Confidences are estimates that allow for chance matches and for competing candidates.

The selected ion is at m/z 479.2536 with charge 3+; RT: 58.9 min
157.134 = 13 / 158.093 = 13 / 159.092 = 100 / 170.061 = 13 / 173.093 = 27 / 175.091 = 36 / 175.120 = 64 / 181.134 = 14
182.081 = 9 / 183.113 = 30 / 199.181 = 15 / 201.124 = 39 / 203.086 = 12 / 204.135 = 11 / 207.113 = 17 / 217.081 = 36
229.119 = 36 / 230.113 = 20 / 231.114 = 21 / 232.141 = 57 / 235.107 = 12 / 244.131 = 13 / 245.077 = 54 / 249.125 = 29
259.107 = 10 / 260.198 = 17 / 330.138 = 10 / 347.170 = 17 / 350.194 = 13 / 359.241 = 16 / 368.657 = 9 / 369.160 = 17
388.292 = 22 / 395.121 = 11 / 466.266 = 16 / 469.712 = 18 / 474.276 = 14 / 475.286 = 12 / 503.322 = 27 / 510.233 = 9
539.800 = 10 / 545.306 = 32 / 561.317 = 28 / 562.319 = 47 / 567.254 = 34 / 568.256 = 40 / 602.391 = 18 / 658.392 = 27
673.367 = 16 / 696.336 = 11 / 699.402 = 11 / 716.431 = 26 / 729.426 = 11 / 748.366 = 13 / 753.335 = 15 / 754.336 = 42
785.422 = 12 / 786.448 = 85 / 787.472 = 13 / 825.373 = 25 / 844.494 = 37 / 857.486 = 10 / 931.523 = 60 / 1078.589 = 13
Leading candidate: LDEFSGANVDKLK
How sure: confident, 99%
Modifications: none; Chemical formula: C63H102N16O22; Calculated mass: 1434.7355 Da; Intensity explained: 22%; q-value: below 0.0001; Taxon: Bombyx mori; Precursor neutral mass: 1434.739 Da; Residues whose order the peaks leave open: L1-D2, L12-K13
Peaks accounted for: 201.124 (a_2); 229.119 (b_2); 260.198 (y_2); 388.292 (y_3); 466.266 (y_9²⁺); 503.322 (y_4); 539.800 (y_10²⁺); 602.391 (y_5); 699.402 (y_6-NH3); 716.431 (y_6); 787.472 (y_7); 844.494 (y_8); 931.523 (y_9); 1078.589 (y_10)
Probably mixed in: TAGALADALR (2+, m/z 479.77): 173.093 (b_2); 175.120 (y_1); 230.113 (b_3); 359.241 (y_3); 545.306 (y_5); 658.392 (y_6); 729.426 (y_7); 786.448 (y_8); 857.486 (y_9)

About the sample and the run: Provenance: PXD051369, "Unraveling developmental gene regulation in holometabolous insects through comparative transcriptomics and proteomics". In terms of species, the sample is from Bombyx mori. The sample: material: whole animal; time: pupa, day 3 post-pupation; stage: pupa. The enzyme used for digestion was trypsin. Peptides were fragmented with HCD and the spectra were recorded on Orbitrap Exploris 480.